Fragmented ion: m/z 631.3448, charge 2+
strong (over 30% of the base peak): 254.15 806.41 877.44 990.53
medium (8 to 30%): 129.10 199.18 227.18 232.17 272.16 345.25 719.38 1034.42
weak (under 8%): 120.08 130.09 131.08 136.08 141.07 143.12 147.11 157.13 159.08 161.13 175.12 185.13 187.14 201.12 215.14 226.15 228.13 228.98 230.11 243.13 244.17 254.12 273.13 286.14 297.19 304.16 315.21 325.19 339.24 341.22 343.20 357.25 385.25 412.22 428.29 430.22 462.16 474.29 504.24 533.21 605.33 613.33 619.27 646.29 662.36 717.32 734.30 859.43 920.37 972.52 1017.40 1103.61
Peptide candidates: not identified

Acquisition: Conditions of this sample: organism: Metallosphaera javensis and Candidatus Micrarchaeota ARM-1; material: whole cells; treatment: co-culture with symbiont ARM-1. Protein digestion was performed with trypsin. Spectra were acquired by HCD fragmentation; the instrument was Orbitrap Exploris 480.